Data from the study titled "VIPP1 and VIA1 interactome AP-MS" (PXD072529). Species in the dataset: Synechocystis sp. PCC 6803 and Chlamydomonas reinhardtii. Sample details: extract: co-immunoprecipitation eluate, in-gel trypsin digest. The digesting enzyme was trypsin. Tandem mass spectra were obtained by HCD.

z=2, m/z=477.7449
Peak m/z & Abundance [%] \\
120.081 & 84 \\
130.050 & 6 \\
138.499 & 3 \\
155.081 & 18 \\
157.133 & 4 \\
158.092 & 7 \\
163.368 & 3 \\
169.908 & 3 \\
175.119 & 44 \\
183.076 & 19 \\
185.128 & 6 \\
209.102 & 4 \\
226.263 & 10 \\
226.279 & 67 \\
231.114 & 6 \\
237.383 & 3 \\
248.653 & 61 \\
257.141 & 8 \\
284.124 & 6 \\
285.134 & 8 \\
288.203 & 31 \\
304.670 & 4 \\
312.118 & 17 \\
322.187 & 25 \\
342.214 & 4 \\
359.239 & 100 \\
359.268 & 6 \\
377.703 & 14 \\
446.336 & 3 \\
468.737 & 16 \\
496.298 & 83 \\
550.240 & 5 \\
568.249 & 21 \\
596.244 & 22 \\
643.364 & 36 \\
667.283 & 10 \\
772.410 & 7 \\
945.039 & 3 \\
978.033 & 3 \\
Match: [Glu->pyro-Glu]-EAEFHALR
Est. probability: 0.75
Precursor neutral mass: 953.475 Da
Marked peaks:
120.081 imm F
155.081 a2
157.133 AL-CO internal
158.092 y1-NH3
175.119 y1
183.076 b2
185.128 AL internal
209.102 HA internal
248.653 y4++
257.141 FH-CO internal
284.124 a3
285.134 FH internal
288.203 y2
312.118 b3
322.187 y5++
342.214 y3-NH3
359.239 y3
377.703 y6-H2O++
468.737 prec-H2O++
496.298 y4
568.249 a5
596.244 b5
643.364 y5
667.283 b6
772.410 y6